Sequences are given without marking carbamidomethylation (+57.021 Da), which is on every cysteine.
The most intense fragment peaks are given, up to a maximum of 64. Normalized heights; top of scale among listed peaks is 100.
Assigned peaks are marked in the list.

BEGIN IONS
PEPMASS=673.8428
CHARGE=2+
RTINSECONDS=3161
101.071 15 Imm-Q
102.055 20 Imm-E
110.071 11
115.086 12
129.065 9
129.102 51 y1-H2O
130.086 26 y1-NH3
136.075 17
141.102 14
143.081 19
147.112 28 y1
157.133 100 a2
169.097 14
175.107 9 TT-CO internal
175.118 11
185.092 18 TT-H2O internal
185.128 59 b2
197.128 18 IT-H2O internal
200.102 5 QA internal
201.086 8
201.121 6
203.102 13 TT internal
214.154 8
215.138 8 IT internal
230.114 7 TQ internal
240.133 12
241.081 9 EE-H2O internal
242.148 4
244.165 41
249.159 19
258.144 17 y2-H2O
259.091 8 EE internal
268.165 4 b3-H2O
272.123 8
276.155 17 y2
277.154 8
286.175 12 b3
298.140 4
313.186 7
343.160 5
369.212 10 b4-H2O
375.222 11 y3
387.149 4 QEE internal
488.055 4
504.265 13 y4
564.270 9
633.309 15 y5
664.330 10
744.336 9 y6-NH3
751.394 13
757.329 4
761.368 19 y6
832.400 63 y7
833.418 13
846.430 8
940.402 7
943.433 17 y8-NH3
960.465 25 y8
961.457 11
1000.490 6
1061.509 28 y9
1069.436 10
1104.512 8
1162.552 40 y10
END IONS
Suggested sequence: AITTQAQEEVQ[Deamidated]K
Confidence: almost certain
Elemental formula: C56H95N15O23 | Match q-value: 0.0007 | Order not fixed by the main ion series: A1-I2

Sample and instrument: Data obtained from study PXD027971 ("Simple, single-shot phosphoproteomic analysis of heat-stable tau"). The study's record names Macaca mulatta and Rattus norvegicus. Sample details: material: dorsolateral prefrontal cortex; time: 15.5 years of age; age group: young; extract: heat-stable fraction, total lysate (unenriched). The digest was prepared with trypsin. Mass spectrometer used: Q Exactive.